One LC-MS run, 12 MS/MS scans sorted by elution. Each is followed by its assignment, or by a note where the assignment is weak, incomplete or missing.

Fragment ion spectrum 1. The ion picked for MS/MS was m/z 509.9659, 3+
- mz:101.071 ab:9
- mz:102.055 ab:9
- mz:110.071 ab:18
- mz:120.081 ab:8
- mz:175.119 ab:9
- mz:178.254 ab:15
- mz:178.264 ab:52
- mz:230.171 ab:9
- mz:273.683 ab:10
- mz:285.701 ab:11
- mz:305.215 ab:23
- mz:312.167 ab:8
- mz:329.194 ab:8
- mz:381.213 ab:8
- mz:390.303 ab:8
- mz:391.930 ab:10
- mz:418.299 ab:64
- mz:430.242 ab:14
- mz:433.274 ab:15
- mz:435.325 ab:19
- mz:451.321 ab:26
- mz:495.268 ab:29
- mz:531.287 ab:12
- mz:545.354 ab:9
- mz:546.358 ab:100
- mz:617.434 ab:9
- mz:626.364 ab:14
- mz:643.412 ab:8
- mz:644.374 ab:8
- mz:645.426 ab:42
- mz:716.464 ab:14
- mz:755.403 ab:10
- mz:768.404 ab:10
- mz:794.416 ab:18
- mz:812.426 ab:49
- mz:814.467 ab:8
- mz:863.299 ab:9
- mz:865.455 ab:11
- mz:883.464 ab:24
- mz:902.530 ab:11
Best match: [TMTpro]-LQVAGEIT[Dehydrated]TGPR (65%) or [TMTpro]-LQVAGE[Dehydrated]ITTGPR (15%) or other (20%)
The site of the modification is ambiguous.
Neutral mass: 1526.876 Da
Labelled peaks (top candidate): [(175.119, "y1"), (329.194, "y3"), (430.242, "y4"), (626.364, "y6"), (755.403, "y7"), (812.426, "y8"), (883.464, "y9"), (418.299, "b1"), (546.358, "b2"), (645.426, "b3"), (716.464, "b4"), (902.530, "b6"), (312.167, "y3-NH3"), (495.268, "y5-H2O"), (794.416, "y8-H2O"), (865.455, "y9-H2O"), (390.303, "a1"), (617.434, "a3"), (101.071, "imm(Q)"), (102.055, "imm(E)"), (305.215, "cleaved tag")]

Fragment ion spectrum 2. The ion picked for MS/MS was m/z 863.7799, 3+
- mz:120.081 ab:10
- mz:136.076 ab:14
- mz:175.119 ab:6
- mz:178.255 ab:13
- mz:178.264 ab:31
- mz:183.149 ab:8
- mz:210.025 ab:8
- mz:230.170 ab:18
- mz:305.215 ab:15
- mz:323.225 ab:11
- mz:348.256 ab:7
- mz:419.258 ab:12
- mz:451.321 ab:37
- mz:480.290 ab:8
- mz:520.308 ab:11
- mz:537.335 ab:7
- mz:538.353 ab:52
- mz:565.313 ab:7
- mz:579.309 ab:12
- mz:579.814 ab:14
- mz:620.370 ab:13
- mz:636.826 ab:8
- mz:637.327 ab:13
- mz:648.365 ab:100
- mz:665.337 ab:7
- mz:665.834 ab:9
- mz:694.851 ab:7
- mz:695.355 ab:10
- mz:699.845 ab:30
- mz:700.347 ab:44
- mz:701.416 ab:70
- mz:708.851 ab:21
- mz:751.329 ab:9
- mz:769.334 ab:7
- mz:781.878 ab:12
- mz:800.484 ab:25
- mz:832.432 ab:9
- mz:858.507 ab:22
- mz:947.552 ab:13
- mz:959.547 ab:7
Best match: [TMTpro]-NTQPIM[Oxidation]NTN[Deamidated]GSYFVYSK[TMTpro] (70%) or [TMTpro]-NTQPIM[Oxidation]N[Deamidated]TNGSYFVYSK[TMTpro] (10%) or [TMTpro]-NTQPIM[Oxidation]NTNGSYFVYSK[TMTpro] picked at isotope +1 (5%)
Deamidation and a 13C precursor both add about 1 Da.
From protein: Ig gamma-1 chain C region, membrane-bound form (Ighg1, P01869); Taxon: Mus musculus; Neutral mass: 2588.318 Da
Labelled peaks (top candidate): [(451.321, "y1"), (538.353, "y2"), (701.416, "y3"), (800.484, "y4"), (947.552, "y5"), (419.258, "b1"), (520.308, "b2"), (648.365, "b3"), (858.507, "b5"), (620.370, "a3"), (120.081, "imm(F)"), (136.076, "imm(Y)"), (305.215, "cleaved tag")]

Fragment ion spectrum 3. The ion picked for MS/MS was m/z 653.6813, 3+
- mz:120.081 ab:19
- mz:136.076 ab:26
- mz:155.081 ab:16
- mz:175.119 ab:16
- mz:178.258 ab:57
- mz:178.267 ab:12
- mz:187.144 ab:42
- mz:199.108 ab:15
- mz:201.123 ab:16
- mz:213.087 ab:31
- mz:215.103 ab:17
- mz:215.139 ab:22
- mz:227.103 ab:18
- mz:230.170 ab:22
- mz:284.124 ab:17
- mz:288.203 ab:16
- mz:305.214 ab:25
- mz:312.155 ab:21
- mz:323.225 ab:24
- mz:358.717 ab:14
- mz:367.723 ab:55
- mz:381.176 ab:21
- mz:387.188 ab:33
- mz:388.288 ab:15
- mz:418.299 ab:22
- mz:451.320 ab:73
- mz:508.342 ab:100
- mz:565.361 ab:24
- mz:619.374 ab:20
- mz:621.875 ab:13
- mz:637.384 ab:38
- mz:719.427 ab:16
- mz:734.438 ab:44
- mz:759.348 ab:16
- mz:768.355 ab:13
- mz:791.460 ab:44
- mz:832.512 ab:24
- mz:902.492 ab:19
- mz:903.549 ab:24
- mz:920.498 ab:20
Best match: VDIEAPDVSIEGPEGK[TMTpro] (90%)
Modifications: a TMTpro tag on K16; Error: +2.6 ppm; Bond coverage: 7 of 15; From protein: AHNAK nucleoprotein (Ahnak, E9Q616); Taxon: Mus musculus; Neutral mass: 1958.022 Da
Labelled peaks: [(451.320, "y1"), (508.342, "y2"), (637.384, "y3"), (734.438, "y4"), (367.723, "y4++"), (791.460, "y5"), (920.498, "y6"), (215.103, "b2"), (619.374, "y3-H2O"), (358.717, "y4-H2O++"), (902.492, "y6-H2O"), (155.081, "internal-GP"), (199.108, "internal-PE-CO"), (201.123, "internal-SI"), (213.087, "internal-PD"), (227.103, "internal-PE"), (284.124, "internal-APD"), (312.155, "internal-PDV"), (387.188, "internal-SIEG"), (305.214, "cleaved tag")]

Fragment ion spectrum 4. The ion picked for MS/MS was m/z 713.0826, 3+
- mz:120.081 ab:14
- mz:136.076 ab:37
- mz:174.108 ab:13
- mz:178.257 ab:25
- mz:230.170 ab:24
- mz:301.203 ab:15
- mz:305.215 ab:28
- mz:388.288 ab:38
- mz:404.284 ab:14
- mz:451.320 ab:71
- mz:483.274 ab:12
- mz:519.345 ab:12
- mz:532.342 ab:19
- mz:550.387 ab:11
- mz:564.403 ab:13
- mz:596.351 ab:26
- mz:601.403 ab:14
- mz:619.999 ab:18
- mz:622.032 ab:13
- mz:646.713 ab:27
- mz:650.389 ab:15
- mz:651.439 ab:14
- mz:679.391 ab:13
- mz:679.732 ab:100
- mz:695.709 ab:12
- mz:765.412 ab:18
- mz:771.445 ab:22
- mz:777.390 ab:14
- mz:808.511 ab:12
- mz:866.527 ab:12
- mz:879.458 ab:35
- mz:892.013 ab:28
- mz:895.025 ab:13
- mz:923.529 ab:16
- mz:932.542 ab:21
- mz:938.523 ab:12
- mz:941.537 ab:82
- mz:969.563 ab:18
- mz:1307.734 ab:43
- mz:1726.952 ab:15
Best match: AASPAK[TMTpro]PSSLDLVPNLPR (60%) or other (40%)
Neutral mass: 2136.226 Da
Labelled peaks: [(596.351, "y5"), (808.511, "y7"), (923.529, "y8"), (1307.734, "y12"), (771.445, "b13++"), (305.215, "cleaved tag")]

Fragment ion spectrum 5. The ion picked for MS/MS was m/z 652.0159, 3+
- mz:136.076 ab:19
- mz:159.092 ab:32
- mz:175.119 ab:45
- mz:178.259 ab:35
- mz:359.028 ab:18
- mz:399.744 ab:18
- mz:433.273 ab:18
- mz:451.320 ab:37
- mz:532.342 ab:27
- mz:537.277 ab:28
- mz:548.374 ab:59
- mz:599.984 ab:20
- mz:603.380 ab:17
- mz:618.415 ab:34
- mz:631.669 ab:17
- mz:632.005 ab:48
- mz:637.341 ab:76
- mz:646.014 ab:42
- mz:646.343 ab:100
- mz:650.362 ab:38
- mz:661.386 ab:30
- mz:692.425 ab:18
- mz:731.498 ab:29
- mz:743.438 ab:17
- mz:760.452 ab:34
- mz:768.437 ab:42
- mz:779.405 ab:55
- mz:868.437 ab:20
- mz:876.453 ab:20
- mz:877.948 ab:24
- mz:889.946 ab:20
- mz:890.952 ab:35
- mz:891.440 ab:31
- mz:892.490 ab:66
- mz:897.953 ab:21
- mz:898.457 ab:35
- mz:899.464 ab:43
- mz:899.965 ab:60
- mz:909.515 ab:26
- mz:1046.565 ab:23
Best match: [TMTpro]-GYSFVTTAEREIVR + a sodium ion in place of a proton (+21.982 Da) (site open) (40%) or other (60%)
Neutral mass: 1953.026 Da
Labelled peaks: [(175.119, "y1"), (876.453, "y7-H2O"), (646.014, "prec-H2O+++"), (646.343, "prec-NH3+++"), (136.076, "imm(Y)")]

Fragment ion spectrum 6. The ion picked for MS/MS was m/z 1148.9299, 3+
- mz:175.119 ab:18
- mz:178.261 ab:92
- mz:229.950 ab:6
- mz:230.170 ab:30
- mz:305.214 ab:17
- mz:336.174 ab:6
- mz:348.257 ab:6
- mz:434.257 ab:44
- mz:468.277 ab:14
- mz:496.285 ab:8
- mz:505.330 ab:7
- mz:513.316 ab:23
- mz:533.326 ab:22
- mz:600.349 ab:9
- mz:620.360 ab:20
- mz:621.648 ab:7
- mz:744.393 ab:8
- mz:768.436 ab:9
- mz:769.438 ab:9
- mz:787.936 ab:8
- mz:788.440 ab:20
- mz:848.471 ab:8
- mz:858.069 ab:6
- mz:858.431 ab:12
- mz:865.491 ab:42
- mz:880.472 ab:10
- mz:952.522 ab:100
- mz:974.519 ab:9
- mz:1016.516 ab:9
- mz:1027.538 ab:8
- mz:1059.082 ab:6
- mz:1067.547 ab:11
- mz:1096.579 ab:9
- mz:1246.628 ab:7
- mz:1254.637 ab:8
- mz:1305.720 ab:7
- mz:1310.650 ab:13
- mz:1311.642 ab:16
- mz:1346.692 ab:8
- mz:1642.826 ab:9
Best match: [TMTpro]-EVSPYFK[TMTpro]N[Deamidated]SAGGTSVGWDSPPASPLQR picked at isotope +1 (90%)
Modifications: a TMTpro tag on the N-terminus, a TMTpro tag on K7 and deamidation on N8; Bond coverage: 15 of 26; From protein: Alpha-1-syntrophin (Snta1, Q61234); Taxon: Mus musculus; Neutral mass: 3443.768 Da (M+1 peak)
Labelled peaks: [(175.119, "y1"), (513.316, "y4"), (600.349, "y5"), (768.436, "y7"), (865.491, "y8"), (952.522, "y9"), (1067.547, "y10"), (1310.650, "y12"), (434.257, "b1"), (533.326, "b2"), (620.360, "b3"), (880.472, "b5"), (1027.538, "b6"), (787.936, "b8++"), (974.519, "b13++"), (1246.628, "b18++"), (496.285, "y4-NH3"), (848.471, "y8-NH3"), (505.330, "a2"), (305.214, "cleaved tag"), (769.438, "y7 13C"), (788.440, "b8++ 13C"), (1311.642, "y12 13C")]

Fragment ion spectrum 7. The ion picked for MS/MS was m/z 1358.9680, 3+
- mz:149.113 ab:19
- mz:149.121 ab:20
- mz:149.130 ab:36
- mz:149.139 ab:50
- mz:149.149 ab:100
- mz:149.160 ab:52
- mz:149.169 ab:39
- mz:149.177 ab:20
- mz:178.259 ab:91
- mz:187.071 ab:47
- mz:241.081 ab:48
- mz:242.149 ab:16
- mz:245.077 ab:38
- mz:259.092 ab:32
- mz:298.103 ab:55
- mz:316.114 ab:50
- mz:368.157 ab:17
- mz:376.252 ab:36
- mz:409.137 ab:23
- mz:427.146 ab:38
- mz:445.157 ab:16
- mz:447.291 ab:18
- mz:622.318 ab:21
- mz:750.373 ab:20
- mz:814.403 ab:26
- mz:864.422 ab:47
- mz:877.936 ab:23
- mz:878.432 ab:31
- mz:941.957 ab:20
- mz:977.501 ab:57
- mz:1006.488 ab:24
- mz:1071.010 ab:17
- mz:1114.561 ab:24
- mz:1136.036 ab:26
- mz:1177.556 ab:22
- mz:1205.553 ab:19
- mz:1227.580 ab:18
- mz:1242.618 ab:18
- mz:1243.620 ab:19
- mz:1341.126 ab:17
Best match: [TMTpro]-AAC[Carbamidomethyl]EQLHQ[Deamidated]QQQQQQEETTAATLLLQGEEEGEED (55%) or [TMTpro]-AAC[Carbamidomethyl]EQLHQQQ[Deamidated]QQQQEETTAATLLLQGEEEGEED (15%) or [TMTpro]-AAC[Carbamidomethyl]EQLHQQ[Deamidated]QQQQQEETTAATLLLQGEEEGEED (10%) or other (20%)
The site of the modification is ambiguous.
Neutral mass: 4073.882 Da
Labelled peaks (top candidate): [(376.252, "b1"), (447.291, "b2"), (864.422, "b5"), (977.501, "b6"), (1114.561, "b7"), (1243.620, "b8"), (622.318, "b8++"), (750.373, "b10++"), (814.403, "b11++"), (878.432, "b12++"), (1006.488, "b14++"), (1071.010, "b15++"), (245.077, "y2-H2O"), (1177.556, "b17-NH3++"), (1227.580, "b18-H2O++"), (298.103, "internal-GEE-H2O"), (316.114, "internal-GEE"), (445.157, "internal-GEEE")]

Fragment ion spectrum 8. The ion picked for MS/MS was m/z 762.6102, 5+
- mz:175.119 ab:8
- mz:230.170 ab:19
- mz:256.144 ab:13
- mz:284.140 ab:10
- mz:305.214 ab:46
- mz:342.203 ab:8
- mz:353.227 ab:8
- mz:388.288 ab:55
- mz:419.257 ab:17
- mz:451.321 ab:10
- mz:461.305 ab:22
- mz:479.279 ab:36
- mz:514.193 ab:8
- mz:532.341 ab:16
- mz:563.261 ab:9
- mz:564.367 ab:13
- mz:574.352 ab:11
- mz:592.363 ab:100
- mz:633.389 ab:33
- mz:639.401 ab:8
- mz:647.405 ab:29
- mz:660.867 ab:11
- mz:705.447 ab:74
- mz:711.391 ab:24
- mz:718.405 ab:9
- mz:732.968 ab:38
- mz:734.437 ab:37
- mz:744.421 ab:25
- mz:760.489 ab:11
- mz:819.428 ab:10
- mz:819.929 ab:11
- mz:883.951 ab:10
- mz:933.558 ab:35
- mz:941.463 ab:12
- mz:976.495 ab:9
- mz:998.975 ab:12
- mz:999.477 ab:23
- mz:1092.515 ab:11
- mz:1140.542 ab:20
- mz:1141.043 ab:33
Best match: [TMTpro]-SSILLDVK[TMTpro]PWDDETDM[Oxidation]TK[TMTpro]LEEC[Carbamidomethyl]VR picked at isotope +1 (70%) or [TMTpro]-SSILLDVK[TMTpro]PW[Oxidation]DDETDMTK[TMTpro]LEEC[Carbamidomethyl]VR picked at isotope +1 (10%) or [TMTpro]-SSILLDVK[TMTpro]P[Oxidation]WDDETDMTK[TMTpro]LEEC[Carbamidomethyl]VR picked at isotope +1 (5%)
The site of the modification is ambiguous.
Neutral mass: 3808.015 Da (M+1 peak)
Labelled peaks (top candidate): [(175.119, "y1"), (563.261, "y4"), (479.279, "b2"), (592.363, "b3"), (705.447, "b4"), (933.558, "b6"), (732.968, "b8++"), (660.867, "y8-H2O++"), (574.352, "b3-H2O"), (564.367, "a3"), (342.203, "internal-LLD"), (514.193, "internal-PWDD"), (647.405, "internal-DVK[TMTpro]"), (760.489, "internal-LDVK[TMTpro]"), (305.214, "cleaved tag")]

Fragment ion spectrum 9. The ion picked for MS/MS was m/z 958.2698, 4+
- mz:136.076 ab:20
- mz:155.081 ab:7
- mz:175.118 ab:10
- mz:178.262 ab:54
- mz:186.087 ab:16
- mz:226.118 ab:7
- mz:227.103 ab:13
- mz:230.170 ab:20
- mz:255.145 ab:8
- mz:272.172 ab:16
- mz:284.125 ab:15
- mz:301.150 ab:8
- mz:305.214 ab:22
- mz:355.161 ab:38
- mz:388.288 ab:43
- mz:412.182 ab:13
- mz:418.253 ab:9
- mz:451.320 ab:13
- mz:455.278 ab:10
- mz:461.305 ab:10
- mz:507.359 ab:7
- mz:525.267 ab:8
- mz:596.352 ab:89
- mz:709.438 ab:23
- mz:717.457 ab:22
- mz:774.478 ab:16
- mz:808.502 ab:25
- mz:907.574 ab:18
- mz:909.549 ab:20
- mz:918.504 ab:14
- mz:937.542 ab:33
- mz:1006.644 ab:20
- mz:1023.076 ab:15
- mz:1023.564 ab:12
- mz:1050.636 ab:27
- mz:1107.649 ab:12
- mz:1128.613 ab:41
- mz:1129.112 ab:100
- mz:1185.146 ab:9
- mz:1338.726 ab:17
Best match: ANVK[TMTpro]GYLGPEQLPDC[Carbamidomethyl]LK[TMTpro]GC[Carbamidomethyl]DVVVIPAGVPR (90%)
Modifications: a TMTpro tag on K4, carbamidomethylation on C15, a TMTpro tag on K17 and carbamidomethylation on C19; Error: -9.9 ppm; Bond coverage: 16 of 29; From protein: Malate dehydrogenase, mitochondrial (Mdh2, P08249); Taxon: Mus musculus; Neutral mass: 3829.050 Da
Labelled peaks: [(175.118, "y1"), (272.172, "y2"), (596.352, "y6"), (709.438, "y7"), (808.502, "y8"), (907.574, "y9"), (1006.644, "y10"), (1338.726, "y13"), (1128.613, "y18++"), (1185.146, "y19++"), (186.087, "b2"), (717.457, "b4"), (774.478, "b5"), (937.542, "b6"), (1050.636, "b7"), (1107.649, "b8"), (255.145, "y2-NH3"), (909.549, "a6"), (155.081, "internal-GP"), (226.118, "internal-PAG"), (227.103, "internal-PE"), (284.125, "internal-GPE"), (355.161, "internal-PEQ"), (412.182, "internal-GPEQ"), (918.504, "internal-PDC[Carbamidomethyl]LK[TMTpro]"), (136.076, "imm(Y)"), (305.214, "cleaved tag"), (1129.112, "y18++ 13C")]

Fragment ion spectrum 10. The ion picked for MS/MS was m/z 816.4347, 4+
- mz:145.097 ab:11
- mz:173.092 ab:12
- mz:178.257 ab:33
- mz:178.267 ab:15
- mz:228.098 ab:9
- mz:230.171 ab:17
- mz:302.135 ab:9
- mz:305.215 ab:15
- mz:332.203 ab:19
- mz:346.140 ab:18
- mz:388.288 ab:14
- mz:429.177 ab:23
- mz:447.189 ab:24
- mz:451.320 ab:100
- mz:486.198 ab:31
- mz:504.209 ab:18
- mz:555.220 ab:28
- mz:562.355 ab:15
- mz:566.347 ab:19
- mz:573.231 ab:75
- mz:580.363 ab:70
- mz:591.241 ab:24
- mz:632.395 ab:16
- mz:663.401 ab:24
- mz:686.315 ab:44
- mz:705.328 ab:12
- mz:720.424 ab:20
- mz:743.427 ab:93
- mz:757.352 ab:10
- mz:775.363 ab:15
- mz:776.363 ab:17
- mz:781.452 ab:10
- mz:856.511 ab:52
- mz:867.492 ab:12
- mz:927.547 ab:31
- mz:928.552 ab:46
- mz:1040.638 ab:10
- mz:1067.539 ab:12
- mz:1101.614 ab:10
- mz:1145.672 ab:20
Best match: TAELSLDQFHDK[TMTpro]TPYTIMFGPDK[TMTpro] (90%)
Modifications: a TMTpro tag on K12 and a TMTpro tag on K23; Error: +6.7 ppm; Bond coverage: 7 of 22; From protein: Calnexin (Canx, P35564); Taxon: Mus musculus; Neutral mass: 3261.710 Da
Labelled peaks: [(451.320, "y1"), (566.347, "y2"), (663.401, "y3"), (332.203, "y3++"), (720.424, "y4"), (867.492, "y5"), (173.092, "b2"), (302.135, "b3"), (1067.539, "b16-H2O++"), (145.097, "a2"), (305.215, "cleaved tag")]

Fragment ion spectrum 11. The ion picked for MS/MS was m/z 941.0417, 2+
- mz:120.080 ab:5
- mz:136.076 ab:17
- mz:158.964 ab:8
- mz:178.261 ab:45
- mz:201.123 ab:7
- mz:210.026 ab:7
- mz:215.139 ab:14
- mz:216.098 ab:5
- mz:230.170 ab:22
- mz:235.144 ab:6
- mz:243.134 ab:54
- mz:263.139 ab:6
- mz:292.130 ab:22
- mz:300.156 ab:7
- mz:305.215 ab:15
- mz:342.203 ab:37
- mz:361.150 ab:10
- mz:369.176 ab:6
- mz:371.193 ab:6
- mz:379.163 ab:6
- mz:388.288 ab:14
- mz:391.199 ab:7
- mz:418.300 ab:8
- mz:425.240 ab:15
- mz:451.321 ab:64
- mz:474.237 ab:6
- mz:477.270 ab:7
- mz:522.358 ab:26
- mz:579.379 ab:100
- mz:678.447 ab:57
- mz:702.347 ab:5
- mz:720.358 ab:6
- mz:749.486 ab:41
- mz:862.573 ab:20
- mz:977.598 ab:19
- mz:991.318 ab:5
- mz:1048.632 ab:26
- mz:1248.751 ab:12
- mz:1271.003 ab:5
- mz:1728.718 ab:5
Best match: LEVYQSIADLAVGAK[TMTpro] (99%)
Modifications: a TMTpro tag on K15; Error: +5.8 ppm; Bond coverage: 12 of 14; From protein: Myosin-binding protein C, cardiac-type (Mybpc3, O70468); Taxon: Mus musculus; Neutral mass: 1880.069 Da
Labelled peaks: [(451.321, "y1"), (522.358, "y2"), (579.379, "y3"), (678.447, "y4"), (749.486, "y5"), (862.573, "y6"), (977.598, "y7"), (1048.632, "y8"), (1248.751, "y10"), (243.134, "b2"), (342.203, "b3"), (720.358, "b6"), (702.347, "b6-H2O"), (215.139, "a2"), (201.123, "internal-SI"), (216.098, "internal-QS"), (235.144, "internal-VY-CO"), (263.139, "internal-VY"), (292.130, "internal-YQ"), (300.156, "internal-IAD"), (361.150, "internal-YQS-H2O"), (371.193, "internal-ADLA"), (379.163, "internal-YQS"), (391.199, "internal-VYQ"), (136.076, "imm(Y)"), (305.215, "cleaved tag")]

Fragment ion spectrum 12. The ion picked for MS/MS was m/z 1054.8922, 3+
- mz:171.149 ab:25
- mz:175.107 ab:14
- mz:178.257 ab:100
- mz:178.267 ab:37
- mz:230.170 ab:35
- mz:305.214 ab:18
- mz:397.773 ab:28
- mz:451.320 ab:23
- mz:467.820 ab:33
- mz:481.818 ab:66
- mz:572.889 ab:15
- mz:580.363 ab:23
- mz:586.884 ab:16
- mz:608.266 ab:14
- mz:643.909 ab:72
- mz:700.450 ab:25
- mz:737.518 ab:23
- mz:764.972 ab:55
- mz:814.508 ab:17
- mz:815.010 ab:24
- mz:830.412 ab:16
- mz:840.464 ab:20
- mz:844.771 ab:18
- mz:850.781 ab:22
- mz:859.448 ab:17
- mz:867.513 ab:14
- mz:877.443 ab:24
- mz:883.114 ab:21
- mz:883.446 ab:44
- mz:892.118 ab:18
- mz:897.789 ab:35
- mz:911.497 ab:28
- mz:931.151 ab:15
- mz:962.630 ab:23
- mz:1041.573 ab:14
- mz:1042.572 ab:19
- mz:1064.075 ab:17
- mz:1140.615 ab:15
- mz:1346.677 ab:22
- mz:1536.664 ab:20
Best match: [TMTpro]-K[TMTpro]GPAPLNLEVPAYEFTSDDVVVVG, carrying a calcium ion in place of two protons (+37.947 Da) at an undetermined site (40%) or other (60%)
Neutral mass: 3161.655 Da
Labelled peaks: [(175.107, "y2"), (737.518, "b1"), (397.773, "b2++"), (962.630, "b4"), (481.818, "b4++"), (586.884, "b6++"), (643.909, "b7++"), (700.450, "b8++"), (764.972, "b9++"), (814.508, "b10++"), (305.214, "cleaved tag"), (815.010, "b10++ 13C")]

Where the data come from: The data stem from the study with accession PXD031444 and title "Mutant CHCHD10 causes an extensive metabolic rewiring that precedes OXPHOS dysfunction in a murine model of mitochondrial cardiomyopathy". The biological material was derived from Mus musculus. Sample conditions: material: heart. The peptides result from digestion with trypsin. The peptide ions were fragmented by HCD; the mass spectrometer was Orbitrap Fusion Lumos.